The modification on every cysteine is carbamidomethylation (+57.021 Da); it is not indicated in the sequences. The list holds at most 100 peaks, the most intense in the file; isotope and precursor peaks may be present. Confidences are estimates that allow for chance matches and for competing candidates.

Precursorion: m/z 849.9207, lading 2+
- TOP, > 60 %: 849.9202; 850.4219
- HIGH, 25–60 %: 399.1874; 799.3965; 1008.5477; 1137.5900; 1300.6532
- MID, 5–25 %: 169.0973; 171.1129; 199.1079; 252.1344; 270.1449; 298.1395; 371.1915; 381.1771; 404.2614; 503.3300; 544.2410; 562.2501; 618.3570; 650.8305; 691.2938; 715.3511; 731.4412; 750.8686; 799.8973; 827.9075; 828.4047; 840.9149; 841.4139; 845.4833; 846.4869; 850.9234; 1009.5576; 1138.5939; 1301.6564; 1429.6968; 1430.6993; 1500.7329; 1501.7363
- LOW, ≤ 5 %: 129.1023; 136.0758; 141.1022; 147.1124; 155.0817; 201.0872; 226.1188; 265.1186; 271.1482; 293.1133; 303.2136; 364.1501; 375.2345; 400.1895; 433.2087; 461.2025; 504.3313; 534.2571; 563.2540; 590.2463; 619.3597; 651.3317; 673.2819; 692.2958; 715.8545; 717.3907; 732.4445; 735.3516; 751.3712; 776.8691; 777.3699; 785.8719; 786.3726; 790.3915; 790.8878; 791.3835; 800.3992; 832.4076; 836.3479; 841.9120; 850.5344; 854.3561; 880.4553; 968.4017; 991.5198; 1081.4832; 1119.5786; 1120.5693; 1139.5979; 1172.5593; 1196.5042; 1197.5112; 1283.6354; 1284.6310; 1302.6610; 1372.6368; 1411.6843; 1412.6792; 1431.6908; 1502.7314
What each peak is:
147.1124 y1+ +K
303.2136 y2+ +R
404.2614 y3+ +T
503.3300 y4+ +V
618.3570 y5+ +D
731.4412 y6+ +I
845.4833 y7+ +N
1008.5477 y8+ +Y
1137.5900 y9+ +E
1300.6532 y10+ +Y
650.8305 y10++
1429.6968 y11+ +E
715.3511 y11++
1500.7329 y12+ +A
750.8686 y12++
799.3965 y13++ +P
199.1079 b2+ +TP
270.1449 b3+ +A
399.1874 b4+ +E
562.2501 b5+ +Y
691.2938 b6+ +E
854.3561 b7+ +Y
968.4017 b8+ +N
1081.4832 b9+ +I
1196.5042 b10+ +D
776.8691 b13++ +VTR
129.1023 y1-H2O+
991.5198 y8-NH3+
1119.5786 y9-H2O+
1283.6354 y10-NH3+
1411.6843 y11-H2O+
790.3915 y13-H2O++
252.1344 b3-H2O+
381.1771 b4-H2O+
544.2410 b5-H2O+
673.2819 b6-H2O+
836.3479 b7-H2O+
171.1129 a2+
371.1915 a4+
534.2571 a5+
840.9149 prec-H2O++
849.9202 prec++
141.1022 PA-CO internal
169.0973 PA internal
201.0872 AE internal
265.1186 EY-CO internal
293.1133 EY internal
298.1395 PAE internal
364.1501 AEY internal
461.2025 PAEY internal
590.2463 PAEYE internal
136.0758 Imm-Y
271.1482 b3+ isotope
400.1895 b4+ isotope
504.3313 y4+ isotope
563.2540 b5+ isotope
619.3597 y5+ isotope
651.3317 y10++ isotope
692.2958 b6+ isotope
715.8545 y11++ isotope
732.4445 y6+ isotope
751.3712 y12++ isotope
777.3699 b13++ isotope
790.8878 y13-H2O++ isotope
791.3835 y13-H2O++ 2nd isotope
799.8973 y13++ isotope
800.3992 y13++ 2nd isotope
841.4139 prec-H2O++ isotope
841.9120 prec-H2O++ 2nd isotope
846.4869 y7+ isotope
850.4219 prec++ isotope
850.9234 prec++ 2nd isotope
1009.5576 y8+ isotope
1138.5939 y9+ isotope
1139.5979 y9+ 2nd isotope
1197.5112 b10+ isotope
1284.6310 y10-NH3+ isotope
1301.6564 y10+ isotope
1302.6610 y10+ 2nd isotope
1412.6792 y11-H2O+ isotope
1430.6993 y11+ isotope
1431.6908 y11+ 2nd isotope
1501.7363 y12+ isotope
1502.7314 y12+ 2nd isotope
Match: TPAEYEYNIDVTRK
Reliability: firm, 99%
Next best: none found
Modified residues: none | Calculated mass: 1697.8261 Da | Matched intensity: 95% | Bonds covered: 13 of 13 | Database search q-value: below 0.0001 | Source protein: Fructose-1,6-bisphosphate aldolase (fba, Q0KE54) | Measured neutral mass: 1697.827 Da | Stretches of unproven order: none

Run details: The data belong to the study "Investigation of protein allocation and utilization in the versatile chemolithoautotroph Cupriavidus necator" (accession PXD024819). organism=Cupriavidus necator H16. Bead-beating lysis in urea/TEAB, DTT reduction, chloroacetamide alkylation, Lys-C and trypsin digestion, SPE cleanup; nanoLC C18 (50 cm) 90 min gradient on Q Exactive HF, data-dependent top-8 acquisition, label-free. Conditions of this sample: strain: H16 (DSM 428); genome: GCA_000009285.2; material: whole cells; setting: chemostat steady state; medium: minimal medium, ammonium limitation (fructose carbon source); dilution rate: 0.20 per hour. Peptides were generated by digestion with trypsin. Setup: Q Exactive HF, HCD.